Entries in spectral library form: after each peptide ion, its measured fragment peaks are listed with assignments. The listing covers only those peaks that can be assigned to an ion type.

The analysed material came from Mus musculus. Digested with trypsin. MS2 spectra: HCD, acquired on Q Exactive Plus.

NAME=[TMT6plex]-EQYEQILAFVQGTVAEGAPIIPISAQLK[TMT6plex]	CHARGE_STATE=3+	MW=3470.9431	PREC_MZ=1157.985
# m/z  INTENSITY  annotation
120.081  0.505  Imm-F
136.075  0.402  Imm-Y
183.149  0.490  internal PI-CO
211.144  0.688  internal PI
228.134  0.196  internal VQ
230.169  0.625  whole tag
258.108  0.152  internal EQ
324.227  0.133  internal PII
376.274  0.493  y1
487.270  0.124  b2
489.358  0.193  y2
493.313  0.183  y7 2+
617.417  0.162  y3
688.451  0.184  y4
775.486  0.252  y5
779.374  0.203  b4
907.431  0.700  b5
985.621  1.000  y7
1020.515  0.656  b6
1098.700  0.175  y8
1133.597  0.420  b7
1204.636  0.548  b8
1308.840  0.750  y10
1351.695  0.194  b9
Confidence in the match: 99%

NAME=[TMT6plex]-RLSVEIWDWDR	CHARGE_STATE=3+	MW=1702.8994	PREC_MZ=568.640
# m/z  INTENSITY  annotation
102.055  0.114  Imm-E
112.087  0.100  Imm-R-NH3
158.092  0.196  y1-NH3
159.091  0.608  Imm-W
175.118  1.000  y1
230.169  0.889  whole tag
407.751  0.409  b5 2+
476.224  0.379  y3
591.250  0.120  y4
614.846  0.189  b8 2+
615.348  0.204  b8 2+ iso1
777.329  0.148  y5
797.470  0.112  b5-NH3
814.496  0.133  b5
Confidence in the match: 99%

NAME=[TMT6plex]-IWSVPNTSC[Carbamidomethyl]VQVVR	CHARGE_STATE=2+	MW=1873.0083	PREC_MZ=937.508
# m/z  INTENSITY  annotation
133.043  0.034  Imm-C(cam)
158.092  0.031  y1-NH3
175.118  0.226  y1
212.102  0.047  internal PN
228.133  0.034  internal VQ
230.169  1.000  whole tag
257.159  0.044  y2-NH3
274.186  0.034  y2
313.149  0.060  internal PNT
315.258  0.416  a1
343.253  0.604  b1
373.254  0.028  y3
501.341  0.041  a2
529.331  0.193  b2
588.368  0.066  a3
598.352  0.107  b3-H2O
616.363  0.399  b3
687.435  0.076  a4
697.419  0.106  b4-H2O
715.430  0.236  b4
1159.583  0.310  y10
1258.653  0.032  y11
1345.684  0.053  y12
1531.757  0.054  y13
Confidence in the match: 99%

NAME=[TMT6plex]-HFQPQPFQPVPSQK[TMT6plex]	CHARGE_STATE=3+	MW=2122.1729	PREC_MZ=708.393
# m/z  INTENSITY  annotation
101.071  0.094  Imm-Q
110.071  0.134  Imm-H
120.081  0.118  Imm-F
217.133  0.319  internal PF-CO
226.118  0.266  internal QP
230.169  0.863  whole tag
245.127  0.153  internal PF
276.133  0.087  internal FQ
321.680  0.243  b3 2+
344.712  0.210  y4 2+
367.228  0.254  b1
373.186  0.275  internal FQP
376.274  0.310  y1
434.236  0.247  b5 2+
504.333  0.137  y2
514.295  0.205  b2
591.364  0.230  y3
614.358  0.100  a3
642.354  0.653  b3
688.416  1.000  y4
839.469  0.101  a5
867.464  0.333  b5
884.535  0.245  y6
Confidence in the match: 99%

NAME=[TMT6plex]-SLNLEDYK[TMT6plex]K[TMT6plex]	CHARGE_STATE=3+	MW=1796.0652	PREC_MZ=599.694
# m/z  INTENSITY  annotation
136.075  0.112  Imm-Y
230.169  1.000  whole tag
289.206  0.071  a1
317.201  0.211  b1
376.274  0.348  y1
402.290  0.054  a2
430.285  0.112  b2
448.801  0.629  y3 2+
506.314  0.102  y4 2+
544.328  0.195  b3
627.374  0.054  y6 2+
657.411  0.074  b4
684.398  0.066  y7 2+
740.945  0.076  y8 2+
786.451  0.084  b5
901.478  0.297  b6
Confidence in the match: 99%